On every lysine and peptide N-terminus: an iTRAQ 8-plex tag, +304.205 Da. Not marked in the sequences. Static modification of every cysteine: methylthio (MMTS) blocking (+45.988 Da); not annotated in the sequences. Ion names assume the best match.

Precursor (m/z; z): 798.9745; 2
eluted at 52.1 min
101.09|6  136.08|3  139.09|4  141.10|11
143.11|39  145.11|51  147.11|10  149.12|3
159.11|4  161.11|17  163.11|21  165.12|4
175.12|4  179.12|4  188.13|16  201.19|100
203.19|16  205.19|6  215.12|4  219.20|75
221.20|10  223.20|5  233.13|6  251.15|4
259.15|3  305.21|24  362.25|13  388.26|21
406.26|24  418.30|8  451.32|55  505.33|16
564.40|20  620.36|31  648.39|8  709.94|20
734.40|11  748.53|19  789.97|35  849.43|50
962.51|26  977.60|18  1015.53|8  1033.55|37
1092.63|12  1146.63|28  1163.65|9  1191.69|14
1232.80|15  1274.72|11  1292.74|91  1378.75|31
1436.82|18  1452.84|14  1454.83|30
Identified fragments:
- 305.21: intact tag
- 406.26: b1
- 451.32: y1
- 505.33: b2
- 564.40: y2
- 620.36: b3
- 734.40: b4
- 748.53: y4
- 789.97: p-H2O^2
- 849.43: b5
- 962.51: b6
- 977.60: y6
- 1015.53: b7-H2O
- 1033.55: b7
- 1092.63: y7
- 1146.63: b8
- 1191.69: y8
ID: TVDNDLALK (secure, 99%)
Modified residues: only the fixed ones
Calculated monoisotopic mass: 1595.9344 Da
Precursor error: +0.0 ppm
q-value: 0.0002

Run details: Species listed for the study: Lupinus albus and Lupinus mutabilis. Experimental condition: material: embryonic axes; time: 96 h in vitro culture; medium: Heller medium. Protein digestion was performed with trypsin. MS used: Q Exactive.